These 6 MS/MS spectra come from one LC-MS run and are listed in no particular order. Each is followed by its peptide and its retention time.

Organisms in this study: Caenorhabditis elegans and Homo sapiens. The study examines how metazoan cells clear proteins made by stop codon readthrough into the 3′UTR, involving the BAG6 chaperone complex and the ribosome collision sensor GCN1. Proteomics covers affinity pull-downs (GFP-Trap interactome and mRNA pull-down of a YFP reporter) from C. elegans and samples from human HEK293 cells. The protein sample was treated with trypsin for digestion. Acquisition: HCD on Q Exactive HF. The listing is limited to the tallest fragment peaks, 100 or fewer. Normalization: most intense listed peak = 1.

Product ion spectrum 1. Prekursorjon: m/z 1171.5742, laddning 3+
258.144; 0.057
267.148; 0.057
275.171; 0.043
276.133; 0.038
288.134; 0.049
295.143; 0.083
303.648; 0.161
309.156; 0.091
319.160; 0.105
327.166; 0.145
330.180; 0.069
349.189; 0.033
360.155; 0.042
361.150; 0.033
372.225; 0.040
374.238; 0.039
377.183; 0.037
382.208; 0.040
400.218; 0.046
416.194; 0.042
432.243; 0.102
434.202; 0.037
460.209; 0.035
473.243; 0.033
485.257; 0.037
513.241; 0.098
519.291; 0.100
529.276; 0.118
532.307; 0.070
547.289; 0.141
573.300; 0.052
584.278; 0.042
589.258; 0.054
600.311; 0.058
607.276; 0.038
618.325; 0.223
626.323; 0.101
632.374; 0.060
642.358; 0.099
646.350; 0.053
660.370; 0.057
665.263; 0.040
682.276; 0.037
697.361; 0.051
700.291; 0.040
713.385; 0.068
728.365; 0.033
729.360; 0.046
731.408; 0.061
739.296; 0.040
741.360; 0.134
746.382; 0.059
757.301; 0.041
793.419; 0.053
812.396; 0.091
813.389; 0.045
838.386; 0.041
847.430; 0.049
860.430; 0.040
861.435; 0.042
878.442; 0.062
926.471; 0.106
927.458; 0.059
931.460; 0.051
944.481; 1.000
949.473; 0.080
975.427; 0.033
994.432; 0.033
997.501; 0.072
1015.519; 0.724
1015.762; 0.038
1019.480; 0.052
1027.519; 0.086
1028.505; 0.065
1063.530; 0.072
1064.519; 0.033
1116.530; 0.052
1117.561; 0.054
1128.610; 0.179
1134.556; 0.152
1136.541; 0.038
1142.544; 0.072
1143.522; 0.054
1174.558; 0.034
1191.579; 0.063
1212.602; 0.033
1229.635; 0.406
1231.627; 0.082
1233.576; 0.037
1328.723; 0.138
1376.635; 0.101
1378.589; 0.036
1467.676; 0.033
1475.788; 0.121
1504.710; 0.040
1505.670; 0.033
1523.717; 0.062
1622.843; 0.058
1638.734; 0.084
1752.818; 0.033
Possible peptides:
- FTGAGILAM[Oxidation]ANAGPDTNGSQFFVTLAPTQWLDGK, near certain, 99%
What each peak is: y3 +DGK (319.160), y4 +L (432.243), y5 +W (618.325), y6 +Q (746.382), y7 +T (847.430), y8 +P (944.481), y9 +A (1015.519), y10 +L (1128.610), y12 +VT (1328.723), y13 +F (1475.788), y14 +F (1622.843), b4 (377.183), b5 +G (434.202), b6 +I (547.289), b7 +L (660.370), b8 +A (731.408), b9 +M[Oxidation] (878.442), b10 +A (949.473), b11 +N (1063.530), b12 +A (1134.556), b13 +G (1191.579), b16 +PDT (1504.710), y5-H2O (600.311), y6-H2O (728.365), y6-NH3 (729.360), y8-H2O (926.471), y8-NH3 (927.458), y9-H2O (997.501), b3-H2O (288.134), b5-H2O (416.194), b6-H2O (529.276), b7-H2O (642.358), b9-H2O (860.430), b10-H2O (931.460), b13-NH3 (1174.558), a4 (349.189), a6 (519.291), a7 (632.374), internal FF-CO (267.148), internal QF (276.133), internal FF (295.143), internal PTQ-H2O (309.156), internal PTQ (327.166), internal PTQW (513.241), internal PTQWLD (741.360), b9-H2O 13C (861.435)
Looks chimeric with: VIFSGSLDFFSDSFFNSAVQK, charge 2, m/z 1171.56; its peaks: y2 (275.171), y3 (374.238), y5 (532.307), y6 (646.350), y7 (793.419), y9 (1027.519), y10 (1142.544), y13 (1523.717), y14 (1638.734)
tR = 131.6 min

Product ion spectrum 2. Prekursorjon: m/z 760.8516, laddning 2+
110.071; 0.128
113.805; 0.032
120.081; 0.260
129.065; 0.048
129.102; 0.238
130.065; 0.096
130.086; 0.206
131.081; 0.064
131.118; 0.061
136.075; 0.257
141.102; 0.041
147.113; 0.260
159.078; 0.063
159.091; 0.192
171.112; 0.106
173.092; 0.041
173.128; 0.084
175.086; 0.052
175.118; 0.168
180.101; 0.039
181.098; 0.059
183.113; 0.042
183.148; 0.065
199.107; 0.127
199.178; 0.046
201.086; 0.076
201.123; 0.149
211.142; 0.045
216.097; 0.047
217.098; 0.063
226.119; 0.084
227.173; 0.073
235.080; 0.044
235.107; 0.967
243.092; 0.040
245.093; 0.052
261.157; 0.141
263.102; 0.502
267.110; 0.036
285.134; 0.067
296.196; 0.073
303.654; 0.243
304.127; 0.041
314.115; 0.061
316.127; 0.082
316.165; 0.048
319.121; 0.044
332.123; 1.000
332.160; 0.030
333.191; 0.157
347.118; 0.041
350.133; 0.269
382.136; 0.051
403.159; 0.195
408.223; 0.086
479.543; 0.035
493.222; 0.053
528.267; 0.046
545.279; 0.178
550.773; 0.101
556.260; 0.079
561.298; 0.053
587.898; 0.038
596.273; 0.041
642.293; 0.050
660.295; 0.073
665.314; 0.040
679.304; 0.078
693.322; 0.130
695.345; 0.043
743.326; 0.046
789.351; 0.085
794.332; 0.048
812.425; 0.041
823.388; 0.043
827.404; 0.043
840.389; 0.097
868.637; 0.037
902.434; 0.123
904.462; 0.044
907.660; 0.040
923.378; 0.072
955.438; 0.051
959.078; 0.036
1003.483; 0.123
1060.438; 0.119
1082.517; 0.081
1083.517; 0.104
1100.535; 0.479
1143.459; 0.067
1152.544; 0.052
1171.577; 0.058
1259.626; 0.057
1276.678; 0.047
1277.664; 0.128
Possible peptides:
- DFSAPTLEDHFNK, near certain, 99%
What each peak is: y1 +K (147.113), y2 +N (261.157), y3 +F (408.223), y4 +H (545.279), y6 +ED (789.351), y7 +L (902.434), y8 +T (1003.483), y9 +P (1100.535), y9²⁺ (550.773), y10 +A (1171.577), b2 +DF (263.102), b3 +S (350.133), y1-H2O (129.102), y1-NH3 (130.086), y5-H2O (642.293), y9-H2O (1082.517), y9-NH3 (1083.517), b2-H2O (245.093), b3-H2O (332.123), b4-H2O (403.159), a2 (235.107), internal SA-CO (131.081), internal SA (159.078), internal PT-CO (171.112), internal PT-H2O (181.098), internal PT (199.107), internal HF (285.134), internal EDH (382.136), internal PTLED (556.260), internal PTLEDH (693.322), imm H (110.071), imm F (120.081)
tR = 64.1 min

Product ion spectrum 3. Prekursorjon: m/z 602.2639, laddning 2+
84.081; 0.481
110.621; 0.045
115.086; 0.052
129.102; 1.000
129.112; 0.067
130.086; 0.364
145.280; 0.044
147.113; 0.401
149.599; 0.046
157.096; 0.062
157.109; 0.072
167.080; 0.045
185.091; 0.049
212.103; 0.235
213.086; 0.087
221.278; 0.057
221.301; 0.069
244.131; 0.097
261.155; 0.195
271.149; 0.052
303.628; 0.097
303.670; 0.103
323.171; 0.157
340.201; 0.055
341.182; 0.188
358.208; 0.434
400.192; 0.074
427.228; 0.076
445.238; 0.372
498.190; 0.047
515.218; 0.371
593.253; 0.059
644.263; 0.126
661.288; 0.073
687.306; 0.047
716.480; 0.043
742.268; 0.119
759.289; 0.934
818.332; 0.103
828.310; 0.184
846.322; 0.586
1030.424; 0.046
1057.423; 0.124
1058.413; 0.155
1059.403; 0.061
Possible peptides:
- RNEDEDSPNK, near certain, 99%
What each peak is: y1 +K (147.113), y2 +N (261.155), y3 +P (358.208), y4 +S (445.238), b2 +RN (271.149), b3 +E (400.192), b4 +D (515.218), b5 +E (644.263), b6 +D (759.289), b7 +S (846.322), b9 +PN (1057.423), y1-H2O (129.102), y1-NH3 (130.086), y2-NH3 (244.131), y3-NH3 (341.182), y4-H2O (427.228), b4-NH3 (498.190), b6-NH3 (742.268), b7-H2O (828.310), a1 (129.112), a7 (818.332), internal SP-CO (157.096), internal SP-H2O (167.080), internal SP (185.091), internal PN (212.103), imm K-NH3 (84.081)
tR = 4.1 min

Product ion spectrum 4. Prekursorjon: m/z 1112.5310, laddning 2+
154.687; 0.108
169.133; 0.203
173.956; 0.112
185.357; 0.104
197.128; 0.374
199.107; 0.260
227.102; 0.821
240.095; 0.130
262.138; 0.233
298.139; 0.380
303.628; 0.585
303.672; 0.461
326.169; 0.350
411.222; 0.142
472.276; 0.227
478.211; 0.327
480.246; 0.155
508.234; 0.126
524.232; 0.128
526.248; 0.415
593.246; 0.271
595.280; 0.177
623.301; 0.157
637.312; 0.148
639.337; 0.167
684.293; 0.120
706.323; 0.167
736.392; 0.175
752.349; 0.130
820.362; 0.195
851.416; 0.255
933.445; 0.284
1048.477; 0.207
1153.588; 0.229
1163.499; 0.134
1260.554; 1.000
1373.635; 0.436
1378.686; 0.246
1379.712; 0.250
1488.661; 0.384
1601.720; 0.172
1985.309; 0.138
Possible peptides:
- VPEPEALDLPDDLNLDSEDK, near certain, 99%
What each peak is: y2 +DK (262.138), y4 +SE (478.211), y6 +LD (706.323), y7 +N (820.362), y8 +L (933.445), y9 +D (1048.477), y10 +D (1163.499), y11 +P (1260.554), y12 +L (1373.635), y13 +D (1488.661), b2 +VP (197.128), b3 +E (326.169), b6 +PEA (623.301), b7 +L (736.392), b8 +D (851.416), a2 (169.133), internal PE-CO (199.107), internal PE (227.102), internal PEA (298.139), internal PEAL (411.222), internal PEPEA (524.232), internal PEALD (526.248), internal PEPEAL (637.312)
tR = 101.3 min

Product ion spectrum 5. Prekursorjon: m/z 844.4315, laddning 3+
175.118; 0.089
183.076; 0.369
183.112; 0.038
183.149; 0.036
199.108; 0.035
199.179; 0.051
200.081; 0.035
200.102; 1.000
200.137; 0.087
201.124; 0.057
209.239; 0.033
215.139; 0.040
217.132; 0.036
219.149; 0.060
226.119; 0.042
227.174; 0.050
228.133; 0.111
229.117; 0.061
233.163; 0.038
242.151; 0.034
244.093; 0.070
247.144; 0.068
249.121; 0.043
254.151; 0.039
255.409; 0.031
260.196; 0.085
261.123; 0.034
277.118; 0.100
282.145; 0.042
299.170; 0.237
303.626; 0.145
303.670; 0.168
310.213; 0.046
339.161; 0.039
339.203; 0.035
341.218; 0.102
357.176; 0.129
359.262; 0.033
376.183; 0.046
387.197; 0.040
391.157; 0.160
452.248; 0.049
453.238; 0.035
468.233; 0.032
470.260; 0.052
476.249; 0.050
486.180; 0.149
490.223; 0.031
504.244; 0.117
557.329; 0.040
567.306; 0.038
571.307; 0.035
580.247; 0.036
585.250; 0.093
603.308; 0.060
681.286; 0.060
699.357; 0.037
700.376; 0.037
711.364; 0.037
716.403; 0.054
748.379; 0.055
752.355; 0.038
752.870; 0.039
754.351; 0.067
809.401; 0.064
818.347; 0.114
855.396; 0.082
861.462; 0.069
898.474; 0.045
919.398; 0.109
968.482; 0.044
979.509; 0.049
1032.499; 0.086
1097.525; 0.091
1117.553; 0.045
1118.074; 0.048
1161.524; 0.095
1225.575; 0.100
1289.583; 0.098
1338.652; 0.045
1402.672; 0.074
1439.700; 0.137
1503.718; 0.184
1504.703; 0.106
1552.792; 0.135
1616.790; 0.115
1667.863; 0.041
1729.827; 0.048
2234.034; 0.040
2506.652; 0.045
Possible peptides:
- AQVFENLIITLQELTHTEM[Oxidation]ER, near certain, 99%
What each peak is: y1 +R (175.118), y4 +EM[Oxidation]E (580.247), y5 +T (681.286), y6 +H (818.347), y7 +T (919.398), y9 +EL (1161.524), y10 +Q (1289.583), y11 +L (1402.672), y12 +T (1503.718), y12²⁺ (752.355), y13 +I (1616.790), b2 +AQ (200.102), b3 +V (299.170), y3-CH4SO (387.197), y6-CH4SO (754.351), y7-CH4SO (855.396), y8-CH4SO (968.482), y9-CH4SO (1097.525), y10-CH4SO (1225.575), y13-CH4SO (1552.792), b2-NH3 (183.076), b3-NH3 (282.145), b8-NH3 (898.474), internal NLI (341.218), internal ENL (357.176), internal ENLI (470.260), internal QVFE (504.244)
tR = 132.1 min

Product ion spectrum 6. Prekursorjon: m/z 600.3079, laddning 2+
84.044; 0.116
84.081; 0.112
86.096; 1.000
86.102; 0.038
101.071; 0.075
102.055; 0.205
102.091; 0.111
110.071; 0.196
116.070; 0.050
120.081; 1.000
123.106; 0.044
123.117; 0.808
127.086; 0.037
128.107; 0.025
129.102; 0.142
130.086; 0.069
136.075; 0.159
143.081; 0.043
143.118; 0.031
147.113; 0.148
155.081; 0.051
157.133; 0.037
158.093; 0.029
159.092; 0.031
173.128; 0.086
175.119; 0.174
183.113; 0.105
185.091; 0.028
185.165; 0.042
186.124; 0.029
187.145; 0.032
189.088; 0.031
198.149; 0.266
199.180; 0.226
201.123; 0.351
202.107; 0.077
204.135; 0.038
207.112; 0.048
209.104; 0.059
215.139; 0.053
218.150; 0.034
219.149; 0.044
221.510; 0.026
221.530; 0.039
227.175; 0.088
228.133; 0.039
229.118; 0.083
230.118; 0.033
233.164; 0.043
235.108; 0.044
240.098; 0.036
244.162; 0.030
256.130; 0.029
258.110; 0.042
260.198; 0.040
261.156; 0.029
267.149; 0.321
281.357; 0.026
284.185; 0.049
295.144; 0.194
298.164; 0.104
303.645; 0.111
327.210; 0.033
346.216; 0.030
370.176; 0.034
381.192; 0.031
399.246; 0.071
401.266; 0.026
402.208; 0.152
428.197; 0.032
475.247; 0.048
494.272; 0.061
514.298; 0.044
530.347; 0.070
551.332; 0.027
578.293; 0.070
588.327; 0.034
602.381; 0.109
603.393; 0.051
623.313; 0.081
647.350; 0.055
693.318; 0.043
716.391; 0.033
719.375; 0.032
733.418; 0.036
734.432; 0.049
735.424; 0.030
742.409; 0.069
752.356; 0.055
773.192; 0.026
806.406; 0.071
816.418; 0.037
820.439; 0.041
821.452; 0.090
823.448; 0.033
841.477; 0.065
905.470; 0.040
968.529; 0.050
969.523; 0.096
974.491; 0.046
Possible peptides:
- FFVLDNGM[Oxidation]LK, near certain, 99%
What each peak is: y1 +K (147.113), y2 +L (260.198), y5 +NGM[Oxidation] (578.293), y6 +D (693.318), y7 +L (806.406), y8 +V (905.470), b2 +FF (295.144), y1-H2O (129.102), y1-NH3 (130.086), y5-CH4SO (514.298), y7-CH4SO (742.409), y8-CH4SO (841.477), a2 (267.149), imm K-NH3 (84.081), imm L/I (86.096), imm F (120.081)
tR = 81.6 min